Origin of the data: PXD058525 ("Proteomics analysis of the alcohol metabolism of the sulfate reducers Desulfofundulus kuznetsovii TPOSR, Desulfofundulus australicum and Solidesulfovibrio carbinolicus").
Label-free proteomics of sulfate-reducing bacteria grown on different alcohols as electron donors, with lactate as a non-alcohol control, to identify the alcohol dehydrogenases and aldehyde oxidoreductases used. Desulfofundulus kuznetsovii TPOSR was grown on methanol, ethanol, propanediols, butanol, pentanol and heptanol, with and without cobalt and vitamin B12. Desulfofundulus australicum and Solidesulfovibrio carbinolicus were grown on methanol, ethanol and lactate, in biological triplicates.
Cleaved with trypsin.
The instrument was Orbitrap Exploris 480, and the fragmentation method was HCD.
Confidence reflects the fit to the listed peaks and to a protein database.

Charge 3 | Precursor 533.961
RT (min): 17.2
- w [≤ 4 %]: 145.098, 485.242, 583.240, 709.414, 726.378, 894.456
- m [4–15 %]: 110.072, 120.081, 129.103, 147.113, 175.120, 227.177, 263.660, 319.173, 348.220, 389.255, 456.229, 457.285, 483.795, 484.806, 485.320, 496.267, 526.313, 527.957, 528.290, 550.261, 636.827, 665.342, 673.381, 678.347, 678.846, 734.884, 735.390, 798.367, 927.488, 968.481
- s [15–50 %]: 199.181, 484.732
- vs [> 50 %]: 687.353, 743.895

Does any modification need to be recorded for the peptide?
None.

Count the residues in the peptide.
Residue count: 13.

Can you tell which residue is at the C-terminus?
Arginine, R.

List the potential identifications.
ILTGRQEEFHTLR, probability 0.99

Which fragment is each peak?
110.072: Imm-H, 120.081: Imm-F, 175.120: y1, 199.181: a2, 227.177: b2, 263.660: y4^2+, 389.255: y3, 496.267: y12^3+, 526.313: y4, 527.957: parent-H2O^3+, 528.290: parent-NH3^3+, 636.827: y10^2+, 673.381: y5, 678.347: y11-H2O^2+, 678.846: y11-NH3^2+, 687.353: y11^2+, 734.884: y12-H2O^2+, 735.390: y12-NH3^2+, 743.895: y12^2+, 927.488: b8